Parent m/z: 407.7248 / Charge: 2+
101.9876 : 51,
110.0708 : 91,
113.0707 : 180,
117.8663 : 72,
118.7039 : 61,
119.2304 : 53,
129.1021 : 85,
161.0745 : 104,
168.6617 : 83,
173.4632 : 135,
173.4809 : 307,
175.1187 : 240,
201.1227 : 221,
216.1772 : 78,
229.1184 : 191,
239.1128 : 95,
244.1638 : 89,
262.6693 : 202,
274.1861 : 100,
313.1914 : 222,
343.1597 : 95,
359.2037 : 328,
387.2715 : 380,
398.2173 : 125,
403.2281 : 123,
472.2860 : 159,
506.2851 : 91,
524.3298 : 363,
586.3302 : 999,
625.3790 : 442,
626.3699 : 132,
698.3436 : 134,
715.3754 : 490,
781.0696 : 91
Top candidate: VENLPSR
Estimated probability: 99%
Molecular formula: C34H59N11O12
Theoretical neutral mass: 813.4345 Da
Matched intensity: 43%
Backbone bonds with an ion: 5 of 6
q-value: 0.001
Species: Schizosaccharomyces japonicus
Neutral mass: 813.435 Da
Order not fixed by the main ion series: P5-S6
Peak identities: 175.12 is y1 +R; 359.20 is y3 +PS; 472.29 is y4 +L; 586.33 is y5 +N; 715.38 is y6 +E; 229.12 is b2 +VE; 343.16 is b3 +N; 698.34 is y6-NH3; 201.12 is a2

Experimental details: The origin of the sample is Schizosaccharomyces japonicus. Sample conditions: material: vegetative cells; genotype: Pab2-TurboID fusion; treatment: bait: Pab2-TurboID proximity labeling; extract: streptavidin enrichment of biotinylated proteins. Proteolysis: trypsin. How were the spectra acquired? On Orbitrap Fusion, using HCD.